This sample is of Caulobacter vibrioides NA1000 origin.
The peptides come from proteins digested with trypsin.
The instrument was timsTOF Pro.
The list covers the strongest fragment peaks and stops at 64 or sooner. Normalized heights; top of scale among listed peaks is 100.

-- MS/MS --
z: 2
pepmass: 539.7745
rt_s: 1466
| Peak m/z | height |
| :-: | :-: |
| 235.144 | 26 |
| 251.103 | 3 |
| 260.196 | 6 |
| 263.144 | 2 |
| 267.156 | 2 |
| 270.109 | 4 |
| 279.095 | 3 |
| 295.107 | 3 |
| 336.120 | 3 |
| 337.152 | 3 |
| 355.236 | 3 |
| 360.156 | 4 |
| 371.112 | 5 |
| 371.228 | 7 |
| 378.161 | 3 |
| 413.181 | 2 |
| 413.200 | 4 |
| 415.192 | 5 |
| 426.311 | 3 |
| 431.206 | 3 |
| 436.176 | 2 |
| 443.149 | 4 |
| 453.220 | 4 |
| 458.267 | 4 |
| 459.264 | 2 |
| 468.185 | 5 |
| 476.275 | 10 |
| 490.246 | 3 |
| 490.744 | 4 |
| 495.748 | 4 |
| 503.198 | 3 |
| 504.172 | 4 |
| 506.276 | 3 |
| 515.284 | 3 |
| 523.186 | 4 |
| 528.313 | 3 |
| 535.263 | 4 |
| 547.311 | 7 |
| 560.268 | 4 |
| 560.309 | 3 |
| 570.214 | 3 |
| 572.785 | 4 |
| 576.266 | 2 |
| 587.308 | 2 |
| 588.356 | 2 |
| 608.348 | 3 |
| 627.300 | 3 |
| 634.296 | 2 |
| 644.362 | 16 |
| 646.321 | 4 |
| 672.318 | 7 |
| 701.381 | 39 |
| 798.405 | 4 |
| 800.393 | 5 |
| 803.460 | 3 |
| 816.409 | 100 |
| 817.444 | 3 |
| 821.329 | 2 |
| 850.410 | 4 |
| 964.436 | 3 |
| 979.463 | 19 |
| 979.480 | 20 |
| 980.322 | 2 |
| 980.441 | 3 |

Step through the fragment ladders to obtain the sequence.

Precursor neutral mass is 1077.534 Da (m/z 539.7745, charge state 2+).

y series from the C-terminal end, starting value H2O + H+ (19.018):
y2 260.196: +241.178 = a gap that may be K + L/I (this step gives no order)
y4 476.275: +216.079 = a gap that may be D + T, or E + S (this step gives no order)
y5 547.311: +71.036 = A
y6 644.362: +97.051 = P
y7 701.381: +57.019 = G
y8 816.409: +115.028 = D
y9 979.480: +163.071 = Y
How far from the last y ion to MH+? 99.06 = V

The b series goes from the N-terminus, and its starting value is a proton (1.007):
b2 263.144: +262.137 = a gap that may be V + Y (this step gives no order)
b3 378.161: +115.017 = D

Combined: VYDGPA<gap 216.079><gap 241.178>. These steps give only the mass of each gap.

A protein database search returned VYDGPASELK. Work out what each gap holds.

216.079 = SE (calculated 216.075)
241.178 = LK (calculated 241.179)
Total: 1077.534 Da calculated, 1077.534 Da from the precursor.

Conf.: very high
Interpreted peaks:
* 260.196 = y2
* 476.275 = y4
* 547.311 = y5
* 644.362 = y6
* 701.381 = y7
* 816.409 = y8
* 979.480 = y9
* 490.246 = y9++
* 263.144 = b2
* 378.161 = b3
* 371.228 = y3-H2O
* 458.267 = y4-H2O
* 798.405 = y8-H2O
* 360.156 = b3-H2O
* 235.144 = a2
* 270.109 = int DGP
* 336.120 = int YDG